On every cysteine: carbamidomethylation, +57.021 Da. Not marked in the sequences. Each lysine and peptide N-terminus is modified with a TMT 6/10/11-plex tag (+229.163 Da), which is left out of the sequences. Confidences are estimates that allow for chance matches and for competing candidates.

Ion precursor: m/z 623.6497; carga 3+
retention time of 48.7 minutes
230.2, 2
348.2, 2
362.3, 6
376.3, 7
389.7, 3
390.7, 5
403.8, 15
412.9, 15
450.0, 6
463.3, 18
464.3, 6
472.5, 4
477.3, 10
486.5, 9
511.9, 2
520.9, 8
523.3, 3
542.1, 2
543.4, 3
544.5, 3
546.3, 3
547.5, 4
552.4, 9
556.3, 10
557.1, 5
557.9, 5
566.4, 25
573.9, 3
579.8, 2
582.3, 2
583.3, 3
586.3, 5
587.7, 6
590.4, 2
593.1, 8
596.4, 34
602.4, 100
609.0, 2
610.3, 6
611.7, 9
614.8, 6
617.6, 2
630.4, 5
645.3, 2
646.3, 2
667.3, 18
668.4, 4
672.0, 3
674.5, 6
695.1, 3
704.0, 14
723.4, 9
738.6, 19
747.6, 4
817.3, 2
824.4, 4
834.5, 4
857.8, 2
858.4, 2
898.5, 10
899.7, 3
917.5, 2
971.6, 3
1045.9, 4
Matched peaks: 376.3 [y1+ +K] | 463.3 [y2+ +S] | 610.3 [y3+ +M(+15.99)] | 667.3 [y4+ +G] | 898.5 [y6+ +CA] | 450.0 [y6++] | 523.3 [y7++ +F] | 573.9 [y8++ +T] | 586.3 [b3+ +LNE] | 723.4 [b4+ +H] | 362.3 [b4++] | 824.4 [b5+ +T] | 412.9 [b5++] | 971.6 [b6+ +F] | 486.5 [b6++] | 566.4 [b7++ +C] | 630.4 [b9++ +AG] | 704.0 [b10++ +M(+15.99)] | 747.6 [b11++ +S] | 403.8 [b5-H2O++] | 477.3 [b6-H2O++] | 738.6 [y5+ or b11-H2O++] | 464.3 [y2+ M+1] | 668.4 [y4+ M+1]
Likeliest peptide: LNEHTFCAGM(+15.99)SK, firm
Molecular formula: C74[13C]8H131N19[15N]2O24S2
Monoisotopic mass: 1867.9326 Da
Error: -2.9 ppm
Intensity explained: 44%
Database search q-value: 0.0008
Source protein: Haptoglobin (HP, P00738)
Location: 334-345
Organism: Homo sapiens
Stretches of unproven order: L1-E3

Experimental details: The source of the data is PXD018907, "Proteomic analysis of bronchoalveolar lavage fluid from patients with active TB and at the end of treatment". Sample origin: Homo sapiens. Conditions of this sample: material: bronchoalveolar lavage fluid supernatant; mixed groups: active TB pretreatment and end of treatment in one TMT set; extract: albumin and IgG depleted, C18 StageTip fractionated peptides; fraction: fraction 6. The peptides result from digestion with trypsin. Fragment spectra were generated by CID and measured on Orbitrap Fusion Lumos. Expect fragment mass errors of up to 0.5 m/z.